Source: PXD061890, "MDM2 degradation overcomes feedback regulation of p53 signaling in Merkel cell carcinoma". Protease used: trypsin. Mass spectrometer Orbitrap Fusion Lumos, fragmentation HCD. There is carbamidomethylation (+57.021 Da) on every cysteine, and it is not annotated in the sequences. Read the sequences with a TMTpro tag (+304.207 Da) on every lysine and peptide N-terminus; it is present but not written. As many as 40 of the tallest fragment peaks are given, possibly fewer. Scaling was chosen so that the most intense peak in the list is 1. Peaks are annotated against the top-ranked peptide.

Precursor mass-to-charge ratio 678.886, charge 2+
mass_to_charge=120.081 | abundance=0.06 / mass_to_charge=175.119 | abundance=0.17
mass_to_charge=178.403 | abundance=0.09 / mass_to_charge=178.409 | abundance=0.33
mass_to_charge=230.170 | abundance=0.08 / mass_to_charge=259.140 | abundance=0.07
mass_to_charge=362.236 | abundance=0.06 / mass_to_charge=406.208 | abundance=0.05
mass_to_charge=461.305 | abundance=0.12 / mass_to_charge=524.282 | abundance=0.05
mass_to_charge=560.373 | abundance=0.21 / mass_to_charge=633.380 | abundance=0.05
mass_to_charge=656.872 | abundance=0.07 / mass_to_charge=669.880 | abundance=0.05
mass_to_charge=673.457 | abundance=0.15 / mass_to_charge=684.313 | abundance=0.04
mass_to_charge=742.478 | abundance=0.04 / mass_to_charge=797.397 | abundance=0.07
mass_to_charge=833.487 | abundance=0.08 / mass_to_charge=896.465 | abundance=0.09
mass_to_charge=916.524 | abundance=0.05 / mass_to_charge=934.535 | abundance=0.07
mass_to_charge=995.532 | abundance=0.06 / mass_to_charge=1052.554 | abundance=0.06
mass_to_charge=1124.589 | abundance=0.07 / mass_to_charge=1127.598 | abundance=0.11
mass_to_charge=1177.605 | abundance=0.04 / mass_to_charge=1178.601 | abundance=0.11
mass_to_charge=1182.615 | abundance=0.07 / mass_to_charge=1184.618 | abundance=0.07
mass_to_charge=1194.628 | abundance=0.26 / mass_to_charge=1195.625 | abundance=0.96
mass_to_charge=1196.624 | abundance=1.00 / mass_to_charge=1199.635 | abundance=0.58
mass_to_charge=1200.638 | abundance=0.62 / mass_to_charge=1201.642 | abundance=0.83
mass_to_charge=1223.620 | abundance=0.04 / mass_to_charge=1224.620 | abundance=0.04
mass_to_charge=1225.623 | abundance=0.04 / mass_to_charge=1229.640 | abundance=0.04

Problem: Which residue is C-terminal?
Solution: Arginine, R.

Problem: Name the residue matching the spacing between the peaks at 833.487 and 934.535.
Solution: Measured gap 101.048 versus residue mass 101.048: a match to threonine (T).

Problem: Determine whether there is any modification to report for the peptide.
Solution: No, none.

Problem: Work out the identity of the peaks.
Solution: y1 at 175.119; y4 at 524.282; y5 at 684.313; y6 at 797.397; y7 at 896.465; y8 at 995.532; b1 at 362.236; b2 at 461.305; b3 at 560.373; b4 at 673.457; b5 at 833.487; b6 at 934.535; y2-NH3 at 259.140; y3-NH3 at 406.208; b6-H2O at 916.524; prec-H2O 2+ at 669.880; imm F at 120.081

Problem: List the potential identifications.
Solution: GVVLCTFTR
P(correct): 99%
Alternatives: nothing close

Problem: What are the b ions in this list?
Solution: b1, b2, b3, b4, b5 and b6.

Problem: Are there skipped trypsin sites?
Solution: None present.

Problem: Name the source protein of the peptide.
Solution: Small ribosomal subunit protein uS12m (MRPS12, O15235), residues 60 to 68.

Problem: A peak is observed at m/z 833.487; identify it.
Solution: That's b5 at m/z 833.487, in other words the first 5 residues (GVVLC), charge 1+.